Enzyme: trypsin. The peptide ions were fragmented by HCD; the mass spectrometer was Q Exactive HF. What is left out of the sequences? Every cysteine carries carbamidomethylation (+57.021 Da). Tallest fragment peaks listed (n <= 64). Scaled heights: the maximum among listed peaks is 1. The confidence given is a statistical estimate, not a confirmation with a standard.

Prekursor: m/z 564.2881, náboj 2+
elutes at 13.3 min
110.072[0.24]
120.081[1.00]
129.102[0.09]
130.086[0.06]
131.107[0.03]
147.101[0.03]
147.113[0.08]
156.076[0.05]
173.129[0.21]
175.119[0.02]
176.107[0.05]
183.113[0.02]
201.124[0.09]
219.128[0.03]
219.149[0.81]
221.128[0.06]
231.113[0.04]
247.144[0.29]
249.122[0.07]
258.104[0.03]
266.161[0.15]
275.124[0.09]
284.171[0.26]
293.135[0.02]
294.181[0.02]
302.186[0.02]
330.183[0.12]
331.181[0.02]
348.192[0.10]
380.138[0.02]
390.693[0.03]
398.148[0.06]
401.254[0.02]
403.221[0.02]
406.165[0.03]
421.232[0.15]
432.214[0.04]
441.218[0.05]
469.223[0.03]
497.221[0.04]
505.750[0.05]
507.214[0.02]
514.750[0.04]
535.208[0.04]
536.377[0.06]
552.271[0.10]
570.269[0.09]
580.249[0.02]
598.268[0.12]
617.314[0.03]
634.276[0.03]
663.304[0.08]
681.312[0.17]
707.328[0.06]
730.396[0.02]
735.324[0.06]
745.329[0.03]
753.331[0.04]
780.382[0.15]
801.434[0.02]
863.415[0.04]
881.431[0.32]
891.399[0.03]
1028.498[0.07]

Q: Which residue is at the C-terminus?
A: K = lysine.

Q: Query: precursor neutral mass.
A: The m/z less the proton mass (1.00728), all multiplied by 2, is 1126.562 Da.

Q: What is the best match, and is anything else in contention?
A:
  VFTVEMHHK (99%)

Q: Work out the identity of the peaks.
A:
mz,ion
110.072,Imm-H
120.081,Imm-F
129.102,y1-18
130.086,y1-17
147.113,y1
173.129,int. TV-28
183.113,int. TV-18
201.124,int. TV
219.149,a2
221.128,int. FT-28
231.113,int. FT-18
247.144,b2
249.122,int. FT
266.161,y2-18
275.124,int. HH
284.171,y2
330.183,b3-18
348.192,b3
380.138,int. EMH-18
390.693,y6(2+)
398.148,int. EMH
403.221,y3-18
406.165,int. MHH
421.232,y3
432.214,y7-18(2+)
441.218,y7(2+)
497.221,int. VEMH
505.750,y8-18(2+)
514.750,y8(2+)
535.208,int. EMHH
552.271,y4
663.304,y5-18
681.312,y5
780.382,y6
863.415,y7-18
881.431,y7
1028.498,y8

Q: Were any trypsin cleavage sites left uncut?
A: There are none.

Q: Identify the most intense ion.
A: mz=120.081; ion=Imm-F; description=the immonium ion of phenylalanine

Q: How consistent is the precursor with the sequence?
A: Calculated m/z: 564.2870; error: +2.0 ppm.

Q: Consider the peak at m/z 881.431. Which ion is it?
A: The annotation at m/z 881.431 is y7, which stands for the last 7 residues (TVEMHHK), charge 1+.